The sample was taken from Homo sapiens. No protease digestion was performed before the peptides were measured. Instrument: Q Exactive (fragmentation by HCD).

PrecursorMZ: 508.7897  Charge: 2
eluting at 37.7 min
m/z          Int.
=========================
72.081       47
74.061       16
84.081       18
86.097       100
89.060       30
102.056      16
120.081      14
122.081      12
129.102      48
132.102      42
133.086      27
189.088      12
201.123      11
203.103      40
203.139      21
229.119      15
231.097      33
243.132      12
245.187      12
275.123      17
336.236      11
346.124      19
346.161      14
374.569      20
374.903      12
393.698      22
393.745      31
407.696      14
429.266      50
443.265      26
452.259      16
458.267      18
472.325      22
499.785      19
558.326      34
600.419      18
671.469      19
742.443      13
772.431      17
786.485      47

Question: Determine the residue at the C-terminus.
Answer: Leucine or isoleucine, L/I.

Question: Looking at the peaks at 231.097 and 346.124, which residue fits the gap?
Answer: The difference is 115.027, which corresponds to aspartate (D), residue mass 115.027.

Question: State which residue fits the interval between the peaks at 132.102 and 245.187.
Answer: For a gap of 113.085, the match is leucine or isoleucine (L/I), with residue mass 113.084.

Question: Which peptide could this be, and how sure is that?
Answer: TEDAKARLL
Probability correct: 0.90
Alternatives: TEDAKRLIA, 0.05
The fragments do not clearly separate these candidates.

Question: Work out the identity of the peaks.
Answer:
74.061	a_1
84.081	immonium K-NH3
86.097	immonium L/I
102.056	immonium E
132.102	y_1
203.103	a_2
231.097	b_2
245.187	y_2
336.236	y_6^2
346.124	b_3
393.745	y_7^2
458.267	y_8^2
472.325	y_4
499.785	precursor-H2O^2
600.419	y_5
786.485	y_7

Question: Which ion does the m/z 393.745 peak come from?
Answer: That's y_7^2 at m/z 393.745, in other words the last 7 residues (DAKARLL), charge 2+.

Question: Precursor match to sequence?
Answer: Referenced to the computed m/z of 508.7904, the error is -1.3 ppm.

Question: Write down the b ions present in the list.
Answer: b2 and b3.

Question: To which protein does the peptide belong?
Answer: Splicing factor C9orf78 (C9orf78, Q9NZ63), residues 190 to 198.